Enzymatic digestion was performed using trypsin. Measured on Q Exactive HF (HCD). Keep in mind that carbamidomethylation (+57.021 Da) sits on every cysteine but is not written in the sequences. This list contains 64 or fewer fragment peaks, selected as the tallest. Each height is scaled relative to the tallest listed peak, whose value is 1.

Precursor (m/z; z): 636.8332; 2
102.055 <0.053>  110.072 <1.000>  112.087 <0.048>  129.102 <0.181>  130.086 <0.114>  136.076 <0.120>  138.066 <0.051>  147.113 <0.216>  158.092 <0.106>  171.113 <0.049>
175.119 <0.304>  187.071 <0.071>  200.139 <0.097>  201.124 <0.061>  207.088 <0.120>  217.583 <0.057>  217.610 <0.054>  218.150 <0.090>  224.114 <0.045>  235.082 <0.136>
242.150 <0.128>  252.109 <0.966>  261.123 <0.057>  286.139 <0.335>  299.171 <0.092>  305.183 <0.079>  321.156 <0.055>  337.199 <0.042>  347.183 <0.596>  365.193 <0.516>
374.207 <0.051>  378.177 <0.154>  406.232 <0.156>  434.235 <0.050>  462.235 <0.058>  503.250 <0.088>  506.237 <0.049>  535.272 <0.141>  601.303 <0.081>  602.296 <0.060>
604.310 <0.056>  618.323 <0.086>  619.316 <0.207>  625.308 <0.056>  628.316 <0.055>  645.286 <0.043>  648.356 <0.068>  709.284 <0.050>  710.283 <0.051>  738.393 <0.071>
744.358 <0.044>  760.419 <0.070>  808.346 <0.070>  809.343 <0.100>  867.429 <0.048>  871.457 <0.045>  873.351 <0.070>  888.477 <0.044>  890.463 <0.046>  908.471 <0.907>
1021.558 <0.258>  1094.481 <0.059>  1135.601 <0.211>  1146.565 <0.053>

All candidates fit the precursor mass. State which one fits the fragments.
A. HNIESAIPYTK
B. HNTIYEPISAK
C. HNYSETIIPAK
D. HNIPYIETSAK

Candidate D, HNIPYIETSAK.

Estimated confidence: 99%
Explained peaks: 147.113 is y1 | 218.150 is y2 | 305.183 is y3 | 406.232 is y4 | 535.272 is y5 | 648.356 is y6 | 908.471 is y8 | 1021.558 is y9 | 1135.601 is y10 | 252.109 is b2 | 365.193 is b3 | 625.308 is b5 | 738.393 is b6 | 867.429 is b7 | 129.102 is y1-H2O | 130.086 is y1-NH3 | 200.139 is y2-H2O | 201.124 is y2-NH3 | 890.463 is y8-H2O | 235.082 is b2-NH3 | 347.183 is b3-H2O | 224.114 is a2 | 337.199 is a3 | 628.316 is precursor-NH3++ | 261.123 is int. PY | 374.207 is int. IPY | 503.250 is int. PYIE | 102.055 is immonium E | 110.072 is immonium H | 136.076 is immonium Y